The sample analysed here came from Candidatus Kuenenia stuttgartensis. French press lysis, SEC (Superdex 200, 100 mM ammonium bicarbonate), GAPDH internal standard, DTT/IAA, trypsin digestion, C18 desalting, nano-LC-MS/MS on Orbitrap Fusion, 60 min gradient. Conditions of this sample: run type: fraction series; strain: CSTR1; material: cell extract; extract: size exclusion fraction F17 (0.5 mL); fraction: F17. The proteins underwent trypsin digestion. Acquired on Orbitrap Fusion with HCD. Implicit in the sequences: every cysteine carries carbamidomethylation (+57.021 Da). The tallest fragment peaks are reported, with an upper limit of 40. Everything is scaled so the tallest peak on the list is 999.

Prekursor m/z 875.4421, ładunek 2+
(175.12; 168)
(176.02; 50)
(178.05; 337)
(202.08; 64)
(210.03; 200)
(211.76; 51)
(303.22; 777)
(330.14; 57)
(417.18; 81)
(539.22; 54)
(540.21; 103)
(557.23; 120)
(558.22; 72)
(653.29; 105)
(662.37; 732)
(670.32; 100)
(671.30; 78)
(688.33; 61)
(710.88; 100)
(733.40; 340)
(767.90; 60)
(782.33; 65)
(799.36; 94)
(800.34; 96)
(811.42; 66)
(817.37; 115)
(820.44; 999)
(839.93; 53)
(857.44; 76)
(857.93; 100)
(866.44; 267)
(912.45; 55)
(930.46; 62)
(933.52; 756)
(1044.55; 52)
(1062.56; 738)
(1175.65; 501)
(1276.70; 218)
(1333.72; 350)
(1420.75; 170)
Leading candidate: AGSNSGTLEISAPFDKR 99%
Mods: none
Formula: C74H120N22O27
Calculated mass: 1748.8693 Da
Explained intensity: 87%
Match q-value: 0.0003
Protein match: 3-oxoacyl-(Acyl-carrier-protein) synthase, KASII (KsCSTR_20960, A0A6G7GPN6)
Residues: 209-225
Species: Kuenenia stuttgartiensis
Neutral mass: 1748.870 Da
Peptide ends: one end was not made by the enzyme
Peak labels:
(175.12; 168) (y1)
(176.02; 50) (?)
(178.05; 337) (?)
(202.08; 64) (internal-SN)
(210.03; 200) (?)
(211.76; 51) (?)
(303.22; 777) (y2)
(330.14; 57) (b4)
(417.18; 81) (b5)
(539.22; 54) (?)
(540.21; 103) (?)
(557.23; 120) (b7-H2O)
(558.22; 72) (b7-NH3)
(653.29; 105) (?)
(662.37; 732) (y5)
(670.32; 100) (b8-H2O)
(671.30; 78) (b8-NH3)
(688.33; 61) (b8)
(710.88; 100) (y13^2+)
(733.40; 340) (y6)
(767.90; 60) (y14^2+)
(782.33; 65) (?)
(799.36; 94) (b9-H2O)
(800.34; 96) (b9-NH3)
(811.42; 66) (y15^2+)
(817.37; 115) (b9)
(820.44; 999) (y7)
(839.93; 53) (y16^2+)
(857.44; 76) (?)
(857.93; 100) (?)
(866.44; 267) (precursor-H2O^2+)
(912.45; 55) (b10-H2O)
(930.46; 62) (b10)
(933.52; 756) (y8)
(1044.55; 52) (y9-H2O)
(1062.56; 738) (y9)
(1175.65; 501) (y10)
(1276.70; 218) (y11)
(1333.72; 350) (y12)
(1420.75; 170) (y13)